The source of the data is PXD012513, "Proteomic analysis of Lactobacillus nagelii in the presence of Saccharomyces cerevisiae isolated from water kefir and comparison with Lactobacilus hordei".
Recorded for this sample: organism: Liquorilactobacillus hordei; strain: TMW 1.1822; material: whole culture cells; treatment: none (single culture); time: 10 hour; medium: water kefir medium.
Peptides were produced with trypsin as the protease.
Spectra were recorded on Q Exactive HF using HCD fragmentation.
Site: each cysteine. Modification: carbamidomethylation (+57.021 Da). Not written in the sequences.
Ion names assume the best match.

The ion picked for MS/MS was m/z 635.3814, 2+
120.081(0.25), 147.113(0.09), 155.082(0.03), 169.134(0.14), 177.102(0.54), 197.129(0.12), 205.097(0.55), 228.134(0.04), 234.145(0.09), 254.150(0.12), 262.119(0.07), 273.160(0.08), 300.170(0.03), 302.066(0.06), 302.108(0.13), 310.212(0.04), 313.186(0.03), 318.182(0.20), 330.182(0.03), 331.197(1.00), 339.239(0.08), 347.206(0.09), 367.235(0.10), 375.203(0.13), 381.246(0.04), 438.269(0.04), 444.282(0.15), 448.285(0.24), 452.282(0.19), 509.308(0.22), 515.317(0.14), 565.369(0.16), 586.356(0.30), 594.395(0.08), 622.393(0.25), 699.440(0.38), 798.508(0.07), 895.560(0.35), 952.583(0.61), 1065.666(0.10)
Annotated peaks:
  147.11 y1
  234.15 y2
  331.20 y3
  444.28 y4
  515.32 y5
  586.36 y6
  699.44 y7
  798.51 y8
  895.56 y9
  448.29 y9++
  952.58 y10
  1065.67 y11
  205.10 b2
  318.18 b3
  375.20 b4
  313.19 y3-H2O
  300.17 b3-H2O
  177.10 a2
  347.21 a4
  155.08 int. GP
  169.13 int. PV-CO
  197.13 int. PV
  254.15 int. GPV
  310.21 int. PVL
  367.24 int. LGPV
  565.37 int. PVLAAI
  120.08 Imm-F
Proposed peptide: GFLGPVLAAIPSK
ID confidence: 99%
Elemental formula: C61H100N14O15; Precursor mass error: -0.8 ppm; Intensity explained: 82%; Cleavages seen: 11 of 12; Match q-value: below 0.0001; Taxon: Liquorilactobacillus hordei; Precursor neutral mass: 1268.748 Da